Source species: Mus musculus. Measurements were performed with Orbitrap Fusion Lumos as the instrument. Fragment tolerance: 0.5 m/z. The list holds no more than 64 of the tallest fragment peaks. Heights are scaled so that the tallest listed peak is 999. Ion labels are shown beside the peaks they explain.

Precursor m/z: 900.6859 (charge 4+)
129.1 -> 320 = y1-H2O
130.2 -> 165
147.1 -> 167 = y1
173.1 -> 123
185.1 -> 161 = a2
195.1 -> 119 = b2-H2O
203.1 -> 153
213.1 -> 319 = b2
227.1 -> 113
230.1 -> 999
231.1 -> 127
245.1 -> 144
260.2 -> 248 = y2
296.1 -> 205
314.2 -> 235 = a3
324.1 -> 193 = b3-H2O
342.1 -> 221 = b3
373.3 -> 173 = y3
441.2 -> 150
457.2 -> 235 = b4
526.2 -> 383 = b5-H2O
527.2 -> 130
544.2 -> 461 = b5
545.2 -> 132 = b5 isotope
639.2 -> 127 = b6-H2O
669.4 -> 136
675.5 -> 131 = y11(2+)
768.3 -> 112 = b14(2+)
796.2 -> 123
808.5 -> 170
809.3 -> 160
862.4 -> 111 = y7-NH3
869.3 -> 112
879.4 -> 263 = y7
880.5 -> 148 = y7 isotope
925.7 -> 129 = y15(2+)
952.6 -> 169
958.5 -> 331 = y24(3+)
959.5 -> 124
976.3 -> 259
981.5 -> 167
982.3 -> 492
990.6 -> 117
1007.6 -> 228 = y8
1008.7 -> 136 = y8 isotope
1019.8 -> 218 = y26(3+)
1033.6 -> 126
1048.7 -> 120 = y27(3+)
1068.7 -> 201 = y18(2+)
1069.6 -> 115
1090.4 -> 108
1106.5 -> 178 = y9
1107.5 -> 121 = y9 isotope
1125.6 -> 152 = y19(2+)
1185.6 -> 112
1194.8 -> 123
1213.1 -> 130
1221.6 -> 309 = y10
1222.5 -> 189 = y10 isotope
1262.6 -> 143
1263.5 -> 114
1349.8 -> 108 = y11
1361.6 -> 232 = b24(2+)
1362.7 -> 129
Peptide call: (pyro)-QTEDSLANEQDHLASKEEELKDVQNMNFLLK
Chance of being right: 99%
Mods: cyclisation to pyroglutamate on the N-terminus
Formula: C153H243N41O57S
Calculated monoisotopic mass: 3598.7097 Da
Mass error: +1.3 ppm
Explained intensity: 56%
Backbone bonds with an ion: 17 of 30
From protein: Kinectin (Ktn1, Q61595)
Protein positions: 621-651
Protein's organism: Mus musculus
Neutral mass: 3598.714 Da